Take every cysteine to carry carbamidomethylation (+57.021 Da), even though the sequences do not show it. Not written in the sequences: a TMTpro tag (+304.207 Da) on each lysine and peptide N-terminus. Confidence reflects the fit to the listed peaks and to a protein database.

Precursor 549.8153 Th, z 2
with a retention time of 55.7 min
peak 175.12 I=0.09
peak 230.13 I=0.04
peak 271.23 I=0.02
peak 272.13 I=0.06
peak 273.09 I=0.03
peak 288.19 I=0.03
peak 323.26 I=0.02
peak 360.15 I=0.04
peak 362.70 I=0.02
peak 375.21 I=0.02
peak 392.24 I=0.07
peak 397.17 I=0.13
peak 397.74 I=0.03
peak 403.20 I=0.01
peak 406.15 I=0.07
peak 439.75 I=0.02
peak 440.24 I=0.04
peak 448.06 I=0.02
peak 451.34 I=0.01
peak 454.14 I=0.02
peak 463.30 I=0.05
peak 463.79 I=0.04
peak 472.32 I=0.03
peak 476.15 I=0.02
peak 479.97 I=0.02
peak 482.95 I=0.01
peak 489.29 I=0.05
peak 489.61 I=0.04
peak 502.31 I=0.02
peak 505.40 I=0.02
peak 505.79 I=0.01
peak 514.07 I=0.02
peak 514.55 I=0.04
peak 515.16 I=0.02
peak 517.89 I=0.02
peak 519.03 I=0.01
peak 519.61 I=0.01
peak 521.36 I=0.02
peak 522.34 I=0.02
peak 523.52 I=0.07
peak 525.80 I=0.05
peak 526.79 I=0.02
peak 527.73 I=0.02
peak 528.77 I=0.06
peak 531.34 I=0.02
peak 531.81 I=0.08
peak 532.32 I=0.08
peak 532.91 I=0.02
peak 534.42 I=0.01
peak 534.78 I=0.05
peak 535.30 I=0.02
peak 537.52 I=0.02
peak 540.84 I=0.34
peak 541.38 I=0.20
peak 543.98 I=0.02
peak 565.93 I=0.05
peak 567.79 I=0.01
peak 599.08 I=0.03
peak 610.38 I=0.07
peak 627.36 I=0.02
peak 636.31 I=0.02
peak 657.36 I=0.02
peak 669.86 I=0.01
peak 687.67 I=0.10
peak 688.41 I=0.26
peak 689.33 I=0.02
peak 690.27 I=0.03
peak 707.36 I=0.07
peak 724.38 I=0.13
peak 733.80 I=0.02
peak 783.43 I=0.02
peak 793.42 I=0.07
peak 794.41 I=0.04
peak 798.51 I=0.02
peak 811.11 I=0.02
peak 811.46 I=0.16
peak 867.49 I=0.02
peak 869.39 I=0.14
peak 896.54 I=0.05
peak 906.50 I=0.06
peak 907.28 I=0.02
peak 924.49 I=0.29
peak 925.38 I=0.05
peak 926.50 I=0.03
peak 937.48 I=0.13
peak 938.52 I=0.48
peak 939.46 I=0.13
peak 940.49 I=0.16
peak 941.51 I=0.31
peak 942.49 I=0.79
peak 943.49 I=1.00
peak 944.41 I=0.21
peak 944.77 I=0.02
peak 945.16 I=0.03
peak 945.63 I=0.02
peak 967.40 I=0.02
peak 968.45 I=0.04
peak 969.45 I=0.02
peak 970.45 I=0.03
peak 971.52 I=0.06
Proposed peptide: SAFNSLR, 99%
Modifications: only the fixed ones; Formula: C42[13C]7H80N12[15N]2O14; Monoisotopic mass: 1097.6154 Da; Matched intensity: 20%; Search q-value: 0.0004; Protein: Dimethylglycine oxidase (KY5_1140, A0A291Q3R3); Location: 678-684; Protein's organism: Streptomyces formicae; Order not fixed by the main ion series: none
Fragment matches: 175.12 y1, 288.19 y2, 489.29 y4, 392.24 b1, 463.30 b2, 610.38 b3, 724.38 b4, 811.46 b5, 924.49 b6, 472.32 y4-NH3, 793.42 b5-H2O, 906.50 b6-H2O, 896.54 a6, 540.84 precursor-H2O++, 925.38 b6 isotope

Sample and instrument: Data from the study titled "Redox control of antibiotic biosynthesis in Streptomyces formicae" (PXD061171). Source organism: Streptomyces formicae. Sample details: material: whole-cell biomass; medium: SFM agar; time: 5 days growth. Digestion enzyme: trypsin. Acquired on Orbitrap Eclipse with CID. Fragment masses are of low resolution, good to about 0.5 m/z.